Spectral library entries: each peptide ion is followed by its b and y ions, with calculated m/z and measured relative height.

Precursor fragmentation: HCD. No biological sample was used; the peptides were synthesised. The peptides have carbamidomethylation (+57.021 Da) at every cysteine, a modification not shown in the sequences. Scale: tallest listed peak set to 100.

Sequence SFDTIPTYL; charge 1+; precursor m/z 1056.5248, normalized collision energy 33
235.108 77 b2
295.165 95 y2
350.135 39 b3
396.213 16 y3
451.182 63 b4
493.266 100 y4
564.266 3 b5
606.350 4 y5

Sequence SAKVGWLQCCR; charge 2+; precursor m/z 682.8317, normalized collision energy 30
159.076 3 b2
175.119 3 y1
287.171 11 b3
335.150 3 y2
386.240 33 b4
443.261 6 b5
495.180 6 y3
603.797 33 y9^2
623.239 15 y4
629.341 4 b6
639.316 3 y10^2
736.323 19 y5
742.425 3 b7
922.402 17 y6
979.424 100 y7
1078.492 49 y8
1206.587 2 y9

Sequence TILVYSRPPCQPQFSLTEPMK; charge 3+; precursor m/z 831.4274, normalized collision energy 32
147.113 24 y1
215.139 100 b2
278.153 10 y2
328.223 45 b3
375.206 88 y3
427.292 7 b4
504.249 10 y4
589.300 3 y10^2
605.296 14 y5
718.380 9 y6
781.871 3 y13^2
805.412 10 y7
830.397 16 y14^2
833.488 9 b7
908.448 3 y15^2
951.964 24 y16^2
952.481 29 y8
1033.495 72 y17^2
1080.539 3 y9
1083.030 38 y18^2
1139.572 41 y19^2
1177.592 12 y10
1315.683 3 b11
1562.734 3 y13
1659.787 5 y14

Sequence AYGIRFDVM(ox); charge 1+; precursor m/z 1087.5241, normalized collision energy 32
235.108 3 b2
265.122 2 y2
292.129 9 b3
405.213 4 b4
561.314 15 b5
708.383 5 b6
823.410 100 b7
922.478 22 b8

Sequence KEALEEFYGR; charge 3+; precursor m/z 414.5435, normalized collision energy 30
175.119 14 y1
198.106 6 y3^2
232.140 49 y2
258.145 10 b2
271.640 9 y4^2
329.182 15 b3
395.204 100 y3
442.266 27 b4
542.272 52 y4
571.309 23 b5
671.315 18 y5
700.351 23 b6
800.357 1 y6
847.420 3 b7

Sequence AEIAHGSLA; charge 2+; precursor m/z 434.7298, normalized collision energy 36
201.087 100 b2
203.139 17 y2
314.171 16 b3
484.251 56 y5
522.267 16 b5
555.289 16 y6
579.289 32 b6
666.321 53 b7
668.373 20 y7
779.405 9 b8

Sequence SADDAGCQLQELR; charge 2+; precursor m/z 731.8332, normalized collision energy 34
159.076 40 b2
175.119 28 y1
274.103 20 b3
288.203 35 y2
389.130 13 b4
417.246 22 y3
460.167 4 b5
473.742 1 y7^2
502.253 1 y8^2
517.189 2 b6
545.304 32 y4
658.388 32 y5
677.220 1 b7
786.447 29 y6
805.278 1 b8
946.477 29 y7
1003.499 100 y8
1074.536 40 y9
1189.563 19 y10
1304.590 16 y11

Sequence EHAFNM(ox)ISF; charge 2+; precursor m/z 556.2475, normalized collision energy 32
166.086 79 y1
253.118 83 y2
267.109 21 b2
300.132 8 b5^2
338.146 22 b3
366.202 2 y3
373.650 43 b6^2
430.192 2 b7^2
473.708 5 b8^2
485.214 10 b4
599.257 62 b5
746.293 100 b6
859.377 23 b7
946.409 5 b8

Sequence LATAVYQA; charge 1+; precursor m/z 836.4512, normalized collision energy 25
185.128 3 b2
218.114 16 y2
286.176 7 b3
357.213 52 b4
381.177 51 y3
456.282 100 b5
480.245 12 y4
551.282 5 y5
619.345 49 b6
652.330 17 y6
747.404 30 b7

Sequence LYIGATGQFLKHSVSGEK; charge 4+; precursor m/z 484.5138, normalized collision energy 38
147.113 67 y1
276.155 9 y2
277.155 65 b2
372.188 14 y7^2
420.209 68 y4
436.235 13 y8^2
473.253 5 y13^3
492.777 7 y9^2
519.277 29 y5
566.311 21 y10^2
606.309 64 y6
630.341 9 y11^2
658.852 44 y12^2
709.375 38 y13^2
743.368 100 y7
744.894 12 y14^2
773.405 60 y15^2
871.463 44 y8
984.547 28 y9
1131.616 29 y10
1316.696 6 y12

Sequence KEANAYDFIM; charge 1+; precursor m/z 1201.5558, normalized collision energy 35
258.145 41 b2
263.142 10 y2
329.182 70 b3
443.225 54 b4
514.262 100 b5
525.238 7 y4
677.325 85 b6
759.338 7 y6
792.352 94 b7
939.421 39 b8
1052.505 11 b9

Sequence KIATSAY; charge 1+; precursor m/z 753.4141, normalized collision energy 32
253.118 35 y2
313.223 53 b3
340.150 25 y3
414.271 38 b4
441.198 21 y4
501.303 40 b5
512.235 31 y5
572.340 100 b6

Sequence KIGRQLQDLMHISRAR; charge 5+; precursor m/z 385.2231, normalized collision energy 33
175.119 37 y1
242.186 2 b2
245.148 5 y4^2
246.156 7 y2
247.149 19 y6^3
290.829 3 y7^3
301.690 35 y5^2
328.524 3 y8^3
348.729 12 b6^2
366.866 1 y9^3
370.220 100 y6^2
412.759 3 b7^2
435.740 68 y7^2
470.272 17 b8^2
489.289 11 y4
492.282 36 y8^2
526.814 2 b9^2
541.967 2 y13^3
549.795 33 y9^2
560.974 41 y14^3
583.330 9 b15^3
602.373 9 y5
613.825 9 y10^2
670.367 2 y11^2
734.396 2 y12^2
739.432 3 y6
812.447 7 y13^2
939.537 2 b8